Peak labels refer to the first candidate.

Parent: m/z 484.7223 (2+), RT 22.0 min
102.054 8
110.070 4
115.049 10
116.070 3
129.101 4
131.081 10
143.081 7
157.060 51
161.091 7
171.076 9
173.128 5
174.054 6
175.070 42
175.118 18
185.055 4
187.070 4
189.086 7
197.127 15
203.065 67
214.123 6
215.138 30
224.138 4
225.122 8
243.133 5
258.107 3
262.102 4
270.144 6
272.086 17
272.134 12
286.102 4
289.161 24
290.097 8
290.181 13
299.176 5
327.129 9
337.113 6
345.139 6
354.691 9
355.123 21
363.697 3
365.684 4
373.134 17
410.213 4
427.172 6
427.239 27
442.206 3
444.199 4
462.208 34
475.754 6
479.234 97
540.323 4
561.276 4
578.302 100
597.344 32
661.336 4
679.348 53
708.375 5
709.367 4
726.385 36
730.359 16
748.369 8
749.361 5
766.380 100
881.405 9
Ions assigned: 161.091 internal ST-CO | 171.076 internal ST-H2O | 175.070 a2 | 175.118 y1 | 185.055 b2-H2O | 189.086 internal ST | 203.065 b2 | 262.102 a3 | 272.086 b3-H2O | 272.134 y2-NH3 | 289.161 y2 | 290.097 b3 | 373.134 b4-H2O | 462.208 y3-NH3 | 479.234 y3 | 561.276 y4-NH3 | 578.302 y4 | 661.336 y5-H2O | 679.348 y5 | 748.369 y6-H2O | 766.380 y6 | 881.405 y7
Interpretation: SDSTVW(+3.99)NR (confidence 90%)
Backbone bonds with an ion: 7 of 7
From protein: L-glutamate gamma-semialdehyde dehydrogenase (Fjoh_1753, A5FJ30)
Species: Flavobacterium johnsoniae
Neutral mass: 967.430 Da
Order taken from the database: none

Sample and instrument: Source species: Flavobacterium johnsoniae UW101. Sample conditions: strain: UW101; material: soluble fraction; extract: SDS-PAGE gel bands, trypsin digest. The peptides result from digestion with trypsin. These spectra were measured on Orbitrap Fusion Lumos.